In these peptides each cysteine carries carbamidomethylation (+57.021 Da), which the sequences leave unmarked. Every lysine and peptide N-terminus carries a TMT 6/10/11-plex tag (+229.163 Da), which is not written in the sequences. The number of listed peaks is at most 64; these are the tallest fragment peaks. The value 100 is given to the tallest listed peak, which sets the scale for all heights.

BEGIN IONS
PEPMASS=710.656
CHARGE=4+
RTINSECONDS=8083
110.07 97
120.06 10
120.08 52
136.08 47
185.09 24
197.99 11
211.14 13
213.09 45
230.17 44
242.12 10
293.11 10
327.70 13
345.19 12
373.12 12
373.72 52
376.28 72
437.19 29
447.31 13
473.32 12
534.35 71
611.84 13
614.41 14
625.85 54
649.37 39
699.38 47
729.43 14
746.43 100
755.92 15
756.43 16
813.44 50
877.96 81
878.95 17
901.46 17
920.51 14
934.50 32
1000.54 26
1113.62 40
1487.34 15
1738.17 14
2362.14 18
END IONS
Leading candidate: DVLATN[+0.9840]GVIHFIDELLIPDSAK
Posterior probability: 85%
Modified residues: deamidation on N6
Chemical formula: C124[13C]8H213N27[15N]2O39
Explained intensity: 80%
Backbone bonds with an ion: 15 of 21
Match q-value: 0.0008
Protein match: Transforming growth factor-beta-induced protein ig-h3 (TGFBI, A0A8I3P2C5)
Residues: 500-521
Organism: Canis lupus
Neutral mass: 2838.595 Da
Annotated peaks: {"imm. H": 110.07, "imm. F": 120.08, "internal PD-CO": 185.09, "internal IP": 211.14, "internal PD": 213.09, "intact tag": 230.17, "b1": 345.19, "y5++": 373.72, "y1": 376.28, "y2": 447.31, "y3": 534.35, "b10++": 625.85, "y4": 649.37, "b11++": 699.38, "b5": 729.43, "y5": 746.43, "b12++": 755.92, "b12++ isotope": 756.43, "b13++": 813.44, "b14++": 877.96, "y14++": 920.51, "b15++": 934.50, "b8": 1000.54, "b9": 1113.62}

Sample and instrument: Biological source: Canis lupus familiaris. Experimental condition: material: cerebrospinal fluid. Protein cleavage by trypsin. Measurements were performed with Q Exactive Plus as the instrument.